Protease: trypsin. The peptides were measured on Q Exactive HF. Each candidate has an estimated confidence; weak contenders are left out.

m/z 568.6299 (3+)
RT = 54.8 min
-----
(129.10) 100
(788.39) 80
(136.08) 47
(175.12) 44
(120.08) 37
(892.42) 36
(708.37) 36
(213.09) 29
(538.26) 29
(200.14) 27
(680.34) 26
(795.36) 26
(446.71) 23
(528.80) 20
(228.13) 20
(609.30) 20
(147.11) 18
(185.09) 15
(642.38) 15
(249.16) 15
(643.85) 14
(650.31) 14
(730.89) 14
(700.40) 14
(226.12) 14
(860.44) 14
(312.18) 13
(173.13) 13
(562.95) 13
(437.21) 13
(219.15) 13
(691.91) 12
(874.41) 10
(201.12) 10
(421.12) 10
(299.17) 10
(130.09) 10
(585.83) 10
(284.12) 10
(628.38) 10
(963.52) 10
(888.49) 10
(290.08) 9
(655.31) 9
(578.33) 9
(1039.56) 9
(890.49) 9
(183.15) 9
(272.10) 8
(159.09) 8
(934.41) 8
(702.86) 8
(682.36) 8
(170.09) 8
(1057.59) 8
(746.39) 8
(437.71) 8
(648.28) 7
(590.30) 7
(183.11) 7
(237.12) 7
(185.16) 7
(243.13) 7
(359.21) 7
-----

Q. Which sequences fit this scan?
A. KC[Carbamidomethyl]EMVPIEWVTRR (confidence 0.99)

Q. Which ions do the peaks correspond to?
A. {"788.39": "y12++", "175.12": "y1", "708.37": "y11++", "528.80": "y8++", "643.85": "y10++", "562.95": "prec-NH3+++", "421.12": "internal-C[Carbamidomethyl]EM", "578.33": "y9++", "1039.56": "y8-NH3", "272.10": "b2-NH3", "159.09": "imm W", "648.28": "b5", "359.21": "y5++"}

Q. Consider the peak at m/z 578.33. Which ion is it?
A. The ion observed at m/z 578.33 is y9++. It represents the last 9 residues (VPIEWVTRR), charge 2+.

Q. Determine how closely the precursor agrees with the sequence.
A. theoretical_mz=568.6288; error=+1.8 ppm.

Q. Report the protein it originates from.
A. PurE domain-containing protein (100122105, A0A7M7G957), residues 87 to 99.